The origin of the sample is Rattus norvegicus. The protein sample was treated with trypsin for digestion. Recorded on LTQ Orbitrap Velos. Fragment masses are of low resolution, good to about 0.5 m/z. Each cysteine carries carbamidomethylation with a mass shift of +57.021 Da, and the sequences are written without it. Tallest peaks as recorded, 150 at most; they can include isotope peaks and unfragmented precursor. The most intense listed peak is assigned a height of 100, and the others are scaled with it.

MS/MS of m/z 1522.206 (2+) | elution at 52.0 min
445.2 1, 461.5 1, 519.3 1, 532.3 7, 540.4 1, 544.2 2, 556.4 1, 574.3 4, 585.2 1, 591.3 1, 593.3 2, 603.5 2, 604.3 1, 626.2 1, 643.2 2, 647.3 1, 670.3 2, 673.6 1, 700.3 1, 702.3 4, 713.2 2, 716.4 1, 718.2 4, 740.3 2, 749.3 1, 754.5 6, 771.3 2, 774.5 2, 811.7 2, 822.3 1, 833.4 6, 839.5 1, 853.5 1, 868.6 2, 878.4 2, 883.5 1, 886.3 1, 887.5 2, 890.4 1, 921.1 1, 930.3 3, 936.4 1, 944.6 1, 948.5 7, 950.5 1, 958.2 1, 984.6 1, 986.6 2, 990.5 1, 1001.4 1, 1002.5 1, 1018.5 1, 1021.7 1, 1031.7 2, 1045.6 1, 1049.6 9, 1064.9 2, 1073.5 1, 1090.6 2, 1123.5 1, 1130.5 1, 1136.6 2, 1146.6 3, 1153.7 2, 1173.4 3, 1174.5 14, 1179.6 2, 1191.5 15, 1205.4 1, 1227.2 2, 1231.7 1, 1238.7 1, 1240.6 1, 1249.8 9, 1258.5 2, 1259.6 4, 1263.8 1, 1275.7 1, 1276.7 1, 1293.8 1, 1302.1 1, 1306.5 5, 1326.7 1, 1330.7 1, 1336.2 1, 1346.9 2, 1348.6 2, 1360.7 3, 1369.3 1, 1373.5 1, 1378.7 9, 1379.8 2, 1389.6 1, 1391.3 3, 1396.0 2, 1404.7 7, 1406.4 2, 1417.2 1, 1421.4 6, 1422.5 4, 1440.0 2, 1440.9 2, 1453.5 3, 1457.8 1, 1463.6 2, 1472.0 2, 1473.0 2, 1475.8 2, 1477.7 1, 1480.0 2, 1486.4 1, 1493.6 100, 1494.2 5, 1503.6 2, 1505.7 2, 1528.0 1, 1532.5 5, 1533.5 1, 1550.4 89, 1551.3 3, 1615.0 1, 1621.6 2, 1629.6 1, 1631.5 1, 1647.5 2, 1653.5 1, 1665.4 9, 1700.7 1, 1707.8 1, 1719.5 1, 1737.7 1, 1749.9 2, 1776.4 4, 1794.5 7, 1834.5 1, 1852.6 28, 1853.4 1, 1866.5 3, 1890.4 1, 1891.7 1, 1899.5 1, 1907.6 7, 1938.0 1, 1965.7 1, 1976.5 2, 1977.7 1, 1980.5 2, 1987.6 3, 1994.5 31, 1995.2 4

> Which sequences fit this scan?
SFIKDYPVVSIEDPFDQDDWDAWQK
Certainty: firm

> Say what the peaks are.
1493.6 -> b13; 1550.4 -> y12; 1994.5 -> y16; 1852.6 -> b16; 1191.5 -> y9; 1174.5 -> y9-NH3; 1665.4 -> y13; 1378.7 -> b12; 1249.8 -> b11; 1049.6 -> b9; 1907.6 -> y15; 948.5 -> y7; 532.3 -> y4; 754.5 -> b6; 1306.5 -> y10; 1532.5 -> y12-H2O; 574.3 -> b5-NH3; 1360.7 -> b12-H2O; 1551.3 -> y12 M+1; 1173.4 -> y9-H2O; 1453.5 -> y11; 930.3 -> y7-H2O; 1379.8 -> b12 M+1; 1348.6 -> y22++; 1647.5 -> y13-H2O; 1136.6 -> b10; 1533.5 -> y12-H2O M+1; 1853.4 -> b16 M+1

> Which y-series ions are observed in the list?
y4, y7, y9, y10, y11, y12, y13, y15, y16 and y22.

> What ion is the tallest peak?
That's b13 at m/z 1493.6, in other words the first 13 residues (SFIKDYPVVSIED), charge 1+.

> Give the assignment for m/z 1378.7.
Assignment for m/z 1378.7: b12, i.e. the first 12 residues (SFIKDYPVVSIE), charge 1+.